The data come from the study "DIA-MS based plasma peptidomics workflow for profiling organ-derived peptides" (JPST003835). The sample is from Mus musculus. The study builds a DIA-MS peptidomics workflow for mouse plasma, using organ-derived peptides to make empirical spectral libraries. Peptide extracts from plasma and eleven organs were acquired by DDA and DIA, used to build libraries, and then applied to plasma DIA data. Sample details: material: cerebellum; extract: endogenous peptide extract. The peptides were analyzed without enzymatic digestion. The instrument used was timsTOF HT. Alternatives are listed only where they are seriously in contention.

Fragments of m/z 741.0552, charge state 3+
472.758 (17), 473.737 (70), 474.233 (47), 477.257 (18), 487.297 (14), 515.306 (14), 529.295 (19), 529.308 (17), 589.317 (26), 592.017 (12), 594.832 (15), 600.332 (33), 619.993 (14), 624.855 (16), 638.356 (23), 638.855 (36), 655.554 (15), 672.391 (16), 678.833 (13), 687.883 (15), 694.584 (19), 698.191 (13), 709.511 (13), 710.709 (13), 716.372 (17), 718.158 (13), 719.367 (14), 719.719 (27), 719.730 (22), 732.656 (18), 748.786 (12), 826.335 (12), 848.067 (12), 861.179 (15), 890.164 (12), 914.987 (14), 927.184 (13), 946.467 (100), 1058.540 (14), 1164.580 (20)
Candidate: (ac)-SAKSAISKEIFAPLDERM(ox)LG (weak)
Interpreted peaks:
472.758 17 b9(2+)
473.737 70 y8(2+)
474.233 47 unassigned
477.257 18 unassigned
487.297 14 unassigned
515.306 14 unassigned
529.295 19 b10(2+)
529.308 17 unassigned
589.317 26 unassigned
592.017 12 unassigned
594.832 15 unassigned
600.332 33 b6
619.993 14 unassigned
624.855 16 unassigned
638.356 23 b12(2+)
638.855 36 b12(2+) isotope
655.554 15 unassigned
672.391 16 unassigned
678.833 13 unassigned
687.883 15 unassigned
694.584 19 unassigned
698.191 13 unassigned
709.511 13 unassigned
710.709 13 unassigned
716.372 17 unassigned
718.158 13 unassigned
719.367 14 unassigned
719.719 27 parent-CH4SO(3+)
719.730 22 unassigned
732.656 18 unassigned
748.786 12 unassigned
826.335 12 unassigned
848.067 12 unassigned
861.179 15 unassigned
890.164 12 unassigned
914.987 14 unassigned
927.184 13 unassigned
946.467 100 y8
1058.540 14 unassigned
1164.580 20 y10